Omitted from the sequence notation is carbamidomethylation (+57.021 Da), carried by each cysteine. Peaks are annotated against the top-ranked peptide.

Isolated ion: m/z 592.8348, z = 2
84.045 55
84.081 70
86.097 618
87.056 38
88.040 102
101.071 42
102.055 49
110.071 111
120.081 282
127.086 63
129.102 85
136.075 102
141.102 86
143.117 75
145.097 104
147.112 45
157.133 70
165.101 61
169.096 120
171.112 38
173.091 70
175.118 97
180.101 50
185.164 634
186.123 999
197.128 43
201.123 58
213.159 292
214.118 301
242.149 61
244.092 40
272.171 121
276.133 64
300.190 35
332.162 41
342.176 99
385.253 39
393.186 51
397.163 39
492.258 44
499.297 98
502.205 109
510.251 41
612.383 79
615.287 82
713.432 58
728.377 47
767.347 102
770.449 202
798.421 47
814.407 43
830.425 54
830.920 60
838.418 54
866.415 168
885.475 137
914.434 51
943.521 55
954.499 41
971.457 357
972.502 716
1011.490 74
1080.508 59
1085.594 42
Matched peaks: y1 +R (175.118) | y2 +P (272.171) | y3 +L (385.253) | y4 +N (499.297) | y5 +I (612.383) | y6 +T (713.432) | y7 +G (770.449) | y8 +D (885.475) | y9 +S (972.502) | y10 +L (1085.594) | b2 +VL (213.159) | b3 +S (300.190) | y9-H2O (954.499) | a2 (185.164) | imm L/I (86.097) | imm N (87.056) | imm D (88.040)
What it could be:
1. VLSDGTINLPR - 99%
Elemental formula: C51H89N15O17; Calculated monoisotopic mass: 1183.6561 Da; Error: -0.9 ppm; Explained intensity: 41%; Bonds covered: 10 of 10; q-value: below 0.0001

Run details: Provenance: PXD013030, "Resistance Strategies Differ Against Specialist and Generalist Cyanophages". Experimental condition: organism: Synechococcus; treatment: cyanophage infection. Cleaved with trypsin. The spectra come from Q Exactive, and fragmentation was by HCD.